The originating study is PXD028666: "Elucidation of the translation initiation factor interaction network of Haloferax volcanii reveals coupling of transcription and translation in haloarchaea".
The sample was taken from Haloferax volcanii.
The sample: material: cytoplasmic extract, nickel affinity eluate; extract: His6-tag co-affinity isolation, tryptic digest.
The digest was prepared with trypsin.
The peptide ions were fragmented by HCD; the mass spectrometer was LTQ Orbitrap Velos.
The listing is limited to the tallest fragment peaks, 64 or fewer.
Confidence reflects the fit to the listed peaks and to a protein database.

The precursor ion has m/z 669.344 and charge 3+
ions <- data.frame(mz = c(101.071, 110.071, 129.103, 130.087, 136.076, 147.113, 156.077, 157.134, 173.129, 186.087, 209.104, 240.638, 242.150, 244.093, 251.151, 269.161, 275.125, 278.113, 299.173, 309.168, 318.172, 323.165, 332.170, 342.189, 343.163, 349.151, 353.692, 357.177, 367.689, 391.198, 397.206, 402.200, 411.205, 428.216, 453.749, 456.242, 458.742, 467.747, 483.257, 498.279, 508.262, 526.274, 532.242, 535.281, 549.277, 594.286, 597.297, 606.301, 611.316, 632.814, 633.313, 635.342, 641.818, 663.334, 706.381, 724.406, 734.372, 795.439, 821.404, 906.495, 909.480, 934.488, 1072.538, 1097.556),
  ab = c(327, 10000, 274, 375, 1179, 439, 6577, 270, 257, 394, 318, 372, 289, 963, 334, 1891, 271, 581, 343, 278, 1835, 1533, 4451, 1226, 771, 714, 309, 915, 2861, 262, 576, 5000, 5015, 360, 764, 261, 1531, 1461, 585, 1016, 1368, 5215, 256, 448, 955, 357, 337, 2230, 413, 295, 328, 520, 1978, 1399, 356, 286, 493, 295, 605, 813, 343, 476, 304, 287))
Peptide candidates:
- RANPSHASLYNALQDVLH, 0.99
Calculated mass: 2005.0130 Da | Explained intensity: 91% | Bond coverage: 13 of 17 | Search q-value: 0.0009 | Cleavage: one end was not made by the enzyme
Interpreted peaks: 101.07 = imm Q; 110.07 = imm H; 136.08 = imm Y; 156.08 = y1; 186.09 = internal AN; 209.10 = internal HA; 242.15 = internal LQ; 244.09 = internal QD; 251.15 = y2-H2O; 269.16 = y2; 278.11 = internal YN; 299.17 = internal NAL; 323.17 = b6-H2O++; 332.17 = b6++; 342.19 = b3; 343.16 = internal QDV; 349.15 = internal YNA; 357.18 = internal LQD; 367.69 = b7++; 391.20 = internal LYN; 402.20 = b8-H2O++; 411.21 = b8++; 428.22 = internal ALQD; 456.24 = internal LQDV; 458.74 = b9-H2O++; 467.75 = b9++; 483.26 = y4; 498.28 = a5; 508.26 = b5-H2O; 526.27 = b5; 549.28 = b10++; 594.29 = y5-NH3; 597.30 = b11-H2O++; 606.30 = b11++; 611.32 = y5; 632.81 = b12-H2O++; 633.31 = b12-H2O++ isotope; 635.34 = a6; 641.82 = b12++; 663.33 = b6; 724.41 = y6; 734.37 = b7; 795.44 = y7; 821.40 = b8; 906.50 = a9; 909.48 = y8; 934.49 = b9; 1072.54 = y9; 1097.56 = b10